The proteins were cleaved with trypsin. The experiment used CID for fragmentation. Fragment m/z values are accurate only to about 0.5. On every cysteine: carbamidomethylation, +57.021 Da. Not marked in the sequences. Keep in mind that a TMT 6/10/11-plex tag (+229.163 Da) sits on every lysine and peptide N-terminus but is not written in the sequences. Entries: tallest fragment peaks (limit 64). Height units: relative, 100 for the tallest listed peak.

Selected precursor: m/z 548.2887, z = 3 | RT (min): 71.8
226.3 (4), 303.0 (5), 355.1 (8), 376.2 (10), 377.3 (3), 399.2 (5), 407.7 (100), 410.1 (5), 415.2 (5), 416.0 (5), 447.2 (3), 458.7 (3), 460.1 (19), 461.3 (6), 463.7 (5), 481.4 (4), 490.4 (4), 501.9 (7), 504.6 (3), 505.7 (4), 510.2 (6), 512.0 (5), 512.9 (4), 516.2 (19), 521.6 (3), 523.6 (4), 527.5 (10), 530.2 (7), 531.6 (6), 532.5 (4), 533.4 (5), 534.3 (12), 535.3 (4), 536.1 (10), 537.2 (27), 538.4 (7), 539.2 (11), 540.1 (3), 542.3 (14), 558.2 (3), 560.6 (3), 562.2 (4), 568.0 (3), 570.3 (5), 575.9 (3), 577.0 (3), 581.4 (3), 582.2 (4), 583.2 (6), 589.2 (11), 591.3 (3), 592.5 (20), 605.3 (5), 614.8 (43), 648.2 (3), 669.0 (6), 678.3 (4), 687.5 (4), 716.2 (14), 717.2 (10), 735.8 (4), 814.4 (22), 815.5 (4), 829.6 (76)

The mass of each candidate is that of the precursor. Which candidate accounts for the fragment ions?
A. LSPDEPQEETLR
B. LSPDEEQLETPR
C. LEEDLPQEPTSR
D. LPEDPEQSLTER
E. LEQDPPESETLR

C; LEEDLPQEPTSR. Matching the b and y ions to the spectrum gives 1 for A, 2 for B, 8 for C, 2 for D and 3 for E.

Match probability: 98%
Explained peaks: {"y4": 460.1, "y5": 589.2, "y7": 814.4, "y7^2": 407.7, "y9^2": 521.6, "b4": 716.2, "b7^2": 527.5, "b8^2": 592.5, "parent-H2O^3": 542.3, "y4 13C": 461.3, "y7 13C": 815.5}